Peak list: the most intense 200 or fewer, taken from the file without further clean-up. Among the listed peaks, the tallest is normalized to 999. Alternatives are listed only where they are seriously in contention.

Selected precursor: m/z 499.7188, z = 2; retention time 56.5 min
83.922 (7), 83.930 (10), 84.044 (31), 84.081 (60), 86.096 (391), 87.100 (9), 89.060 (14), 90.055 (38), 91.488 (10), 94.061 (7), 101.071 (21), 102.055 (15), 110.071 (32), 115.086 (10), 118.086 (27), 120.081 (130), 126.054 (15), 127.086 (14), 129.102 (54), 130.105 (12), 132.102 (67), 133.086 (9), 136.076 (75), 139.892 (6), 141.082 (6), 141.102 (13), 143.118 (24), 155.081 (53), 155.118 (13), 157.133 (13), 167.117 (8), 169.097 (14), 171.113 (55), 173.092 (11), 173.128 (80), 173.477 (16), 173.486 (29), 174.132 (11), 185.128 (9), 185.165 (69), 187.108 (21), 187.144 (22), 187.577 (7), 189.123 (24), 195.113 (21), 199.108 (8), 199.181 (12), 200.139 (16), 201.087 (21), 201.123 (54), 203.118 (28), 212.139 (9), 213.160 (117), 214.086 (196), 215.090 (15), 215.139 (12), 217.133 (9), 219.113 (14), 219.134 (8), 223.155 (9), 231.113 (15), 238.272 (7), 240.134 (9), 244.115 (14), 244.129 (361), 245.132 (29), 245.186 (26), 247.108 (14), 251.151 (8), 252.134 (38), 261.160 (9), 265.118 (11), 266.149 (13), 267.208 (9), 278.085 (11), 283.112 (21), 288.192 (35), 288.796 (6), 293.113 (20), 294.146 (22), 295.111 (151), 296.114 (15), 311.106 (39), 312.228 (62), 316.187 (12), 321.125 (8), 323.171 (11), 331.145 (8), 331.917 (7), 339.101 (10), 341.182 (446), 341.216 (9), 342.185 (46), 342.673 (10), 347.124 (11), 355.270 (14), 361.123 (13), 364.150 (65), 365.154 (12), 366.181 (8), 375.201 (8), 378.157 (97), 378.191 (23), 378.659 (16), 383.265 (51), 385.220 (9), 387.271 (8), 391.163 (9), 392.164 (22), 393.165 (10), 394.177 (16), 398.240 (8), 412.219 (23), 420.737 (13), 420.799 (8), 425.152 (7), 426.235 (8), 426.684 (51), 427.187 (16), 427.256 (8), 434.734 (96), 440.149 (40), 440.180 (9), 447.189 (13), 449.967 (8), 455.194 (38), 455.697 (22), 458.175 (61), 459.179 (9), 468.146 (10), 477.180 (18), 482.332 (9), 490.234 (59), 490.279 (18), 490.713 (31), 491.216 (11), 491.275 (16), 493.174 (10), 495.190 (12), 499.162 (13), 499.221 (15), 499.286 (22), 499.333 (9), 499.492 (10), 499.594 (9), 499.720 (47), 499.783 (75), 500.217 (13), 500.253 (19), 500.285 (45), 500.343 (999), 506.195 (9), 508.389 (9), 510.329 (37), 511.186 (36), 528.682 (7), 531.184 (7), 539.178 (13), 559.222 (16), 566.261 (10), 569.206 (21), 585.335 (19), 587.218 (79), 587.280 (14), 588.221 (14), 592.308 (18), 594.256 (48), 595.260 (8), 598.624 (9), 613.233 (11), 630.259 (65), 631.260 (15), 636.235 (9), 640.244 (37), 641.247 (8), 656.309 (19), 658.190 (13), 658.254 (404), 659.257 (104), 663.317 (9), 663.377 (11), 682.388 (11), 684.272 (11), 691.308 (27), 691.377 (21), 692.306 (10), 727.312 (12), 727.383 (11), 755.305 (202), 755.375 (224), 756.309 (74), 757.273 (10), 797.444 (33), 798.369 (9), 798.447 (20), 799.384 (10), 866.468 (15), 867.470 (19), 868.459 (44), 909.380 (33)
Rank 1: FM[Oxidation]YEAPPGA (0.99)
Monoisotopic mass: 997.4215 Da
Mass error: +1.5 ppm
Bonds covered: 6 of 8
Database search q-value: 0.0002
Protein match: Corepressor interacting with RBPJ 1 (CIR1, Q86X95)
Location: 70-78
Protein's organism: Homo sapiens
Residues whose order the peaks leave open: F1-M2, P7-G8
Assigned peaks:
* 341.18 = y4
* 658.25 = b5
* 244.13 = y3
* 755.31 = b6
* 295.11 = b2
* 120.08 = imm F
* 659.26 = b5 iso1
* 587.22 = b4
* 136.08 = imm Y
* 756.31 = b6 iso1
* 630.26 = a5
* 364.15 = YEA internal
* 458.18 = b3
* 594.26 = b5-CH4SO
* 499.72 = precursor(2+)
* 342.19 = y4 iso1
* 440.15 = M[Oxidation]YE internal
* 90.06 = y1
* 252.13 = PPG internal
* 640.24 = b5-H2O
* 511.19 = M[Oxidation]YEA internal
* 909.38 = b8
* 490.71 = precursor-H2O(2+)
* 84.04 = imm E-H2O
* 245.13 = y3 iso1
* 691.31 = b6-CH4SO
* 412.22 = y5
* 569.21 = b4-H2O
* 394.18 = b3-CH4SO
* 559.22 = a4
* 102.06 = imm E
* 296.11 = b2 iso1
* 231.11 = b2-CH4SO
* 631.26 = a5 iso1
* 588.22 = b4 iso1
* 500.22 = precursor(2+) iso1
* 266.15 = APP internal
* 365.15 = YEA internal iso1
* 727.31 = a6
* 491.22 = precursor-H2O(2+) iso1
* 323.17 = y4-H2O
* 692.31 = b6-CH4SO iso1
* 459.18 = b3 iso1
* 641.25 = b5-H2O iso1
* 595.26 = b5-CH4SO iso1

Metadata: Species: Homo sapiens. Conditions of this sample: run type: fraction series; strain: SK-N-MC expressing HLA-A*02:01; material: cells; health: Ewing sarcoma; treatment: interferon gamma; dose: 100 IU/mL; time: 24 h; extract: HLA class I peptides (bb7.2 immunoprecipitation); fraction: 6. The peptides went into the measurement without being digested by a protease. Instrument: Orbitrap Fusion, HCD.